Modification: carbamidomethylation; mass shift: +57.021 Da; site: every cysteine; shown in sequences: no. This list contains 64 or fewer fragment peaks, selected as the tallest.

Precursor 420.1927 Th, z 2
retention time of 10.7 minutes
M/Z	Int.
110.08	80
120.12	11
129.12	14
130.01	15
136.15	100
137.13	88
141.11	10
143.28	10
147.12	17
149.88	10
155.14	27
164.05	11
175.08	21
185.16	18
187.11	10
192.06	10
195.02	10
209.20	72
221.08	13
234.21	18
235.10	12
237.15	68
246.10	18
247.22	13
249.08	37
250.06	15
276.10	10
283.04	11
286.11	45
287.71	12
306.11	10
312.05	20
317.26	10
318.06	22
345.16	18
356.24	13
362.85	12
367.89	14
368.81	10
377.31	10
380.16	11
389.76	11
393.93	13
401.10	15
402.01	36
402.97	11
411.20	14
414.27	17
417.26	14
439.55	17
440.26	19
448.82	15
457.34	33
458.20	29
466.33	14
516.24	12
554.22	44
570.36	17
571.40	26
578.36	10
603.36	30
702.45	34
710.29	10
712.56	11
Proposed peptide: HVSDDMK(+8) 0.99
Calculated monoisotopic mass: 838.3735 Da | Precursor mass error: -3.1 ppm | Intensity explained: 25% | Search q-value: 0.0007 | Protein: Adenylyl cyclase-associated protein 1 (CAP1, Q01518) | Species: Homo sapiens | Observed mass: 838.371 Da
Identified fragments: 155.14 y(1) | 209.20 a(2) | 237.15 b(2) | 286.11 y(2) | 306.11 b(3)-H2O | 401.10 y(3) | 516.24 y(4) | 554.22 b(5) | 603.36 y(5) | 702.45 y(6)

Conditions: Sample origin: Homo sapiens. Conditions of this sample: strain: HEK293 Flp-In T-REx; material: whole cell lysate; medium: SILAC DMEM high glucose with 10% dialyzed FBS; time: 72 h after siRNA transfection; silac mix: TRABD siRNA versus non-targeting siRNA. Cleavage enzyme: trypsin. Acquisition details: instrument Orbitrap Ascend, fragmentation HCD. Low-resolution MS/MS; allow 0.5 m/z on fragment masses.